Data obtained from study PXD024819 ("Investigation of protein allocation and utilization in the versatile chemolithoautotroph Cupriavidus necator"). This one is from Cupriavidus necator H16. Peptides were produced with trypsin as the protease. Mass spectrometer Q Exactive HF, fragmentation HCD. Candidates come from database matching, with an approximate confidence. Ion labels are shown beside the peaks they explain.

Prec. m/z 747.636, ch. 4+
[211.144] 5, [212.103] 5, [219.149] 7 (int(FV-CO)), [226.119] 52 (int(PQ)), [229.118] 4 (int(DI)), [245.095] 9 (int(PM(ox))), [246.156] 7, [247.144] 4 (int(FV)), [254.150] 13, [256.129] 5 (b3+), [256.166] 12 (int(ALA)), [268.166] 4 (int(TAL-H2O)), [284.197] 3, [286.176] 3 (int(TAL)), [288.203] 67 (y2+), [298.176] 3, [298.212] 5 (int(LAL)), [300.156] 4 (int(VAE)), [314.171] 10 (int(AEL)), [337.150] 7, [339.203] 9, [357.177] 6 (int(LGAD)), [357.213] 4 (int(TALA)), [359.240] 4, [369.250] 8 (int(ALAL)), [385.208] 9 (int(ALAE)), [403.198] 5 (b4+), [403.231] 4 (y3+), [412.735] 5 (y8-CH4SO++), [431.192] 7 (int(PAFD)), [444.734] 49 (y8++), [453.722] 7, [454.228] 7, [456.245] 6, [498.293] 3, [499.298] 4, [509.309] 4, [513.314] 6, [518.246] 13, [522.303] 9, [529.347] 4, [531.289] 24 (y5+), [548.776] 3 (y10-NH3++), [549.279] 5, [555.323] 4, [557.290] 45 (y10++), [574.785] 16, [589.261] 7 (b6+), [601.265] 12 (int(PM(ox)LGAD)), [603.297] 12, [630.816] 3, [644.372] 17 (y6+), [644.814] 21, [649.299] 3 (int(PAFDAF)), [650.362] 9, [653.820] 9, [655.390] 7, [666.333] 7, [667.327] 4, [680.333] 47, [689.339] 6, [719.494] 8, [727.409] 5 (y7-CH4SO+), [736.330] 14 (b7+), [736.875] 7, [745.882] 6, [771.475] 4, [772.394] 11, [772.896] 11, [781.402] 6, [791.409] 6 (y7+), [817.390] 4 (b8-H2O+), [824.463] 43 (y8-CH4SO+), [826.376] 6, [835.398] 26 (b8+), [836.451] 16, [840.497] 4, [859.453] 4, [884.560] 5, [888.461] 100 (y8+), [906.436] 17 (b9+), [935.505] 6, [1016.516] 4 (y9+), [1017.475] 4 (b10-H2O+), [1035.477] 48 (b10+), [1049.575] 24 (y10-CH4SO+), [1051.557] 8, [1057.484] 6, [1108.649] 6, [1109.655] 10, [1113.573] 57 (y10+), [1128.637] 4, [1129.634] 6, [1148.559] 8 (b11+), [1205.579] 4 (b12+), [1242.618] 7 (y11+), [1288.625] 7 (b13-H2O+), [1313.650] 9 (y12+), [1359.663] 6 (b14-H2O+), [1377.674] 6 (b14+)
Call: SPAFDAFVAELGTALALAEPQPM(ox)LGADIR - probable, 95%
Modified residues: oxidation on M23
Molecular formula: C134H211N33O42S
Intensity explained: 66%
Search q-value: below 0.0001
Protein match: Aldehyde dehydrogenase (NADP(+)) (H16_B0322, Q0K4F2)
Protein positions: 311-339
Order not shown by the fragments: S1-A3, D5-A6, T13-A14, L15-L17, G25-A26, I28-R29